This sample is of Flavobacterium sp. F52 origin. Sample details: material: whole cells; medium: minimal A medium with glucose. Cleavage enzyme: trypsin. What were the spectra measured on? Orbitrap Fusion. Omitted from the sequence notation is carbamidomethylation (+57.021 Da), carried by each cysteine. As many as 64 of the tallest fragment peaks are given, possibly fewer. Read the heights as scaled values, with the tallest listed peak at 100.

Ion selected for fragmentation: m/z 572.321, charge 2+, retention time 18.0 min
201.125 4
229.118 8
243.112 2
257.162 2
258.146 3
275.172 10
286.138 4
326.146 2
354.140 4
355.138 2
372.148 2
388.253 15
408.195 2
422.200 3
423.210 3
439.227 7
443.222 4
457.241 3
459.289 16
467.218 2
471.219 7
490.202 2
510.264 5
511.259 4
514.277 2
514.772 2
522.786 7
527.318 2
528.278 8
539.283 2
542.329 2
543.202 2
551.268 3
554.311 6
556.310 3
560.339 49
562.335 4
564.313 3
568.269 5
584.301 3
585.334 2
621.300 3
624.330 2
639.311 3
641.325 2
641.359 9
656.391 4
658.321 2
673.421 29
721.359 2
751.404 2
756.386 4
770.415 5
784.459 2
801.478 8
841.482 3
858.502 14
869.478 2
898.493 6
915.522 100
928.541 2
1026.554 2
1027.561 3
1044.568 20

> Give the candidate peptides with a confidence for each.
VEGGQITAIQK - 99%

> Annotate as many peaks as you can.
{"201.125": "a2", "229.118": "b2", "257.162": "y2-H2O", "258.146": "a3", "275.172": "y2", "286.138": "b3", "372.148": "int. EGGQ", "388.253": "y3", "443.222": "a5", "459.289": "y4", "471.219": "b5", "514.277": "y10-NH3^2", "522.786": "y10^2", "542.329": "y5-H2O", "556.310": "a6", "560.339": "y5", "584.301": "b6", "656.391": "y6-NH3", "673.421": "y6", "756.386": "b8", "784.459": "y7-NH3", "801.478": "y7", "841.482": "y8-NH3", "858.502": "y8", "869.478": "b9", "898.493": "y9-NH3", "915.522": "y9", "1026.554": "y10-H2O", "1044.568": "y10"}

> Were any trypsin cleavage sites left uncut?
No.

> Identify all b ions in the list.
b2, b3, b5, b6, b8 and b9.

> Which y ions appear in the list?
y2, y3, y4, y5, y6, y7, y8, y9 and y10.